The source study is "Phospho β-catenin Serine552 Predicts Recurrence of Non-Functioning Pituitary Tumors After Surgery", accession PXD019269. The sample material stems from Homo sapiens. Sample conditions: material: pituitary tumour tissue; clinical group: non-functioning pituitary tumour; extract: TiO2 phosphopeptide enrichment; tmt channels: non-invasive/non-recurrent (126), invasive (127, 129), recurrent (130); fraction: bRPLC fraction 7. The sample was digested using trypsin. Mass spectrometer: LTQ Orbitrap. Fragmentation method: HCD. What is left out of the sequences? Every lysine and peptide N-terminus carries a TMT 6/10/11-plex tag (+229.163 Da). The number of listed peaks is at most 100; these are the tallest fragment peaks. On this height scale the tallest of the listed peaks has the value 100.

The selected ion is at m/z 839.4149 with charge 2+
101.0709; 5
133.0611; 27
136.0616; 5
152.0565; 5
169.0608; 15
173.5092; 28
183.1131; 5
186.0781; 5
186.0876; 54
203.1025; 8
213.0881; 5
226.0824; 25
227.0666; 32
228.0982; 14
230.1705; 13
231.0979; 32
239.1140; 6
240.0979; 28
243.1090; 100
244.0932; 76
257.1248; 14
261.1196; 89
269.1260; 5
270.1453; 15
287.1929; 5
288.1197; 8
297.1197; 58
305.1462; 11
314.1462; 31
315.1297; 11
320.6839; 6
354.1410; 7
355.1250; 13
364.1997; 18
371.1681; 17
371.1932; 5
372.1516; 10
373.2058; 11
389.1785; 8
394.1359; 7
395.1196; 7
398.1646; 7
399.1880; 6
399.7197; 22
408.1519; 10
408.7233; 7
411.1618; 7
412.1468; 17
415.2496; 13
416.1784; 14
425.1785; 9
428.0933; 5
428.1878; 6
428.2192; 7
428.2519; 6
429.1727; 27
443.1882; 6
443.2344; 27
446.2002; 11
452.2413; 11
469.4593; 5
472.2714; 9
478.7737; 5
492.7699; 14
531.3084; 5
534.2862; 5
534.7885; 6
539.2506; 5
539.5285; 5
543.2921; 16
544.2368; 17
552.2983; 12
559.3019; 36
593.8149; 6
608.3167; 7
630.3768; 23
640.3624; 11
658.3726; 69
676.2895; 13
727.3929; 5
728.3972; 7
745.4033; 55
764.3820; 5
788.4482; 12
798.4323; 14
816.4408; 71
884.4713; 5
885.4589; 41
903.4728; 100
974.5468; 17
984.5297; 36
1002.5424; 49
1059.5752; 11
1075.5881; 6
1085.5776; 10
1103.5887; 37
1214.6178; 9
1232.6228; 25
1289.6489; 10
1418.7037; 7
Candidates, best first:
  GQGSVSASVTEGQQN (prob. 99%)
Modifications: only the fixed ones
Chemical formula: C64[13C]4H113N20[15N]O28
Mass error: -1.0 ppm
Explained intensity: 71%
Bond coverage: 14 of 14
Protein match: Protein SEC13 homolog (SEC13, P55735)
Measured neutral mass: 1676.815 Da
Cleavage: one end was not made by the enzyme
Residues whose order the peaks leave open: none
What each peak is: y1 +N at 133.0611, y2 +Q at 261.1196, y3 +Q at 389.1785, y4 +G at 446.2002, y6 +TE at 676.2895, b1 +G at 287.1929, b2 +Q at 415.2496, b3 +G at 472.2714, b4 +S at 559.3019, b5 +V at 658.3726, b6 +S at 745.4033, b7 +A at 816.4408, b8 +S at 903.4728, b9 +V at 1002.5424, b10 +T at 1103.5887, b11 +E at 1232.6228, b12 +G at 1289.6489, y2-18 at 243.1090, y2-17 at 244.0932, y3-18 at 371.1681, y3-17 at 372.1516, y4-18 at 428.1878, y4-17 at 429.1727, b5-18 at 640.3624, b6-18 at 727.3929, b7-18 at 798.4323, b8-18 at 885.4589, b9-18 at 984.5297, b10-18 at 1085.5776, b11-18 at 1214.6178, a4 at 531.3084, a5 at 630.3768, a7 at 788.4482, a9 at 974.5468, a10 at 1075.5881, internal QG at 186.0876, internal TE-28 at 203.1025, internal TE-18 at 213.0881, internal TE at 231.0979, internal QQ at 257.1248, internal TEG at 288.1197, internal EGQ-18 at 297.1197, internal GQQ at 314.1462, internal EGQ at 315.1297, internal TEGQ at 416.1784, internal EGQQ at 443.1882, imm Q at 101.0709, intact tag at 230.1705